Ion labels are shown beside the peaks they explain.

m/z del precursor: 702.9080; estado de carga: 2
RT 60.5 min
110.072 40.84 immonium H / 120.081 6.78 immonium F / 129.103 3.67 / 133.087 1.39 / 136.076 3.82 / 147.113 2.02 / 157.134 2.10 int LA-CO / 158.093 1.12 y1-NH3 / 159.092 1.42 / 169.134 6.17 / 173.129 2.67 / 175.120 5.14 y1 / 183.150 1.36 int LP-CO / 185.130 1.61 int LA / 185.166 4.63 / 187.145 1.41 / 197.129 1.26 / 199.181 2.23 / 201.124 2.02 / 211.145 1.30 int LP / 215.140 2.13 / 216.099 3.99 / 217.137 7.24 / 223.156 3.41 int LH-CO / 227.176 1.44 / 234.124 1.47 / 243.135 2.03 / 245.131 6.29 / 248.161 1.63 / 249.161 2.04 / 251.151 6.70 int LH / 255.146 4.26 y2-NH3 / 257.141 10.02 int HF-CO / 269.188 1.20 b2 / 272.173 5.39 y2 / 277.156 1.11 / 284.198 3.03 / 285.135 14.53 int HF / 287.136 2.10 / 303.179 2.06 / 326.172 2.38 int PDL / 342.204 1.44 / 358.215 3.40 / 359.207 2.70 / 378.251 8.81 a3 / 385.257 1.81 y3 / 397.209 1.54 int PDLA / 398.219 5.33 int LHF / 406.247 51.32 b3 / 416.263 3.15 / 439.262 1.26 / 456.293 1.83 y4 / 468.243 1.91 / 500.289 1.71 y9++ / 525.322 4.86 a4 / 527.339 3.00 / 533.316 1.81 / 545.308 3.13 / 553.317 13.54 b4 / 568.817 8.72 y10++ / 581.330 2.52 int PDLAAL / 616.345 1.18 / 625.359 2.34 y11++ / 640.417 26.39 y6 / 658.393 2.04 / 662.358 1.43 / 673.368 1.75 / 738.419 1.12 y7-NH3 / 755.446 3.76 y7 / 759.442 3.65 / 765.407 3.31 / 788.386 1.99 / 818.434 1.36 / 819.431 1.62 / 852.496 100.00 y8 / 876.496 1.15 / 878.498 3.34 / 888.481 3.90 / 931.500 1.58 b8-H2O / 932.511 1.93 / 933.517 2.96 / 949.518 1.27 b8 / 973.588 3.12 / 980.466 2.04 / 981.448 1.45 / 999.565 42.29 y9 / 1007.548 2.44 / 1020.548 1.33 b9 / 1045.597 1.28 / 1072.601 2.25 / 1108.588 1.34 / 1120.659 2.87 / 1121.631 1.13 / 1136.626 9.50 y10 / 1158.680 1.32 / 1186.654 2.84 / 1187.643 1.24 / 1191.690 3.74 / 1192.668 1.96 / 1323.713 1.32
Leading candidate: [+42.0106]-LLHFPDLAALPR
Chance of being right: 99%
PTMs: acetylation on the N-terminus | Elemental formula: C67H105N17O16 | Monoisotopic mass: 1403.7925 Da | Precursor mass error: +6.3 ppm | Bond coverage: 10 of 11 | Order not shown by the fragments: L7-A8
Another precursor seems to contribute: LMLLDLSHNALETLELGAR/3 at m/z 703.72, with b2 245.13, y3 303.18, b3 358.22, y4 416.26, y5 545.31, y6 658.39, y7 759.44, y8 888.48, y10 1072.60, b10 1108.59, y11 1186.65, y12 1323.71

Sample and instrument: This sample is of Homo sapiens origin. The digesting enzyme was trypsin. The fragments were produced by HCD.